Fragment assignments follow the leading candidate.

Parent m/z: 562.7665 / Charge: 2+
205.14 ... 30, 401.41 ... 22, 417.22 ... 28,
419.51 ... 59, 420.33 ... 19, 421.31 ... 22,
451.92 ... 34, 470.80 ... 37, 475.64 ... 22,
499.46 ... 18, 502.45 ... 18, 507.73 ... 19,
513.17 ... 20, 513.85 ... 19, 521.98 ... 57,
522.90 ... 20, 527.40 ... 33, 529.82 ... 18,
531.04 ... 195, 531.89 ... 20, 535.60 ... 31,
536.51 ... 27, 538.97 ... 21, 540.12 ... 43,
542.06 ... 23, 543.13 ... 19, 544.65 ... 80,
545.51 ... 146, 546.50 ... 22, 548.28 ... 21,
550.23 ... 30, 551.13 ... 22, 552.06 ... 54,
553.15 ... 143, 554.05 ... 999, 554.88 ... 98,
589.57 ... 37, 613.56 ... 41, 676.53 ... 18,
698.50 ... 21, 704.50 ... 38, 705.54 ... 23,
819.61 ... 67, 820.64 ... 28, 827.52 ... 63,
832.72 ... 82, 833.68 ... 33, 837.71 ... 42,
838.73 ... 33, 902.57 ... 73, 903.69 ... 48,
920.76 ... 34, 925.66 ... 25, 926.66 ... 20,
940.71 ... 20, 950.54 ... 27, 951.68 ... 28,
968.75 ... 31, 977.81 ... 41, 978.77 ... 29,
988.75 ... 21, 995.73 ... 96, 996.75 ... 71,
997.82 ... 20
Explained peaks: 401.41 y3, 502.45 y4, 589.57 y5, 704.50 y6, 920.76 y8, 977.81 y9, 205.14 b2, 421.31 b4, 837.71 b8, 950.54 b9, 902.57 y8-H2O, 554.05 p-H2O^2+, 705.54 y6 isotope, 978.77 y9 isotope
Sequence: M[+15.9949]GTDDSTLIR [very strong]
PTMs: oxidation on M1; Calculated monoisotopic mass: 1123.5179 Da; Precursor error: +0.5 ppm; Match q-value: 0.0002; Measured neutral mass: 1123.518 Da; Stretches of unproven order: T3-D4

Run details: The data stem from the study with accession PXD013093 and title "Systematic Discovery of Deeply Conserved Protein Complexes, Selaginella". Sample origin: Selaginella moellendorffii. Proteolysis was carried out with trypsin. Instrument of acquisition: Orbitrap Fusion Lumos. Fragments were measured at unit resolution, so match them within 0.5 m/z.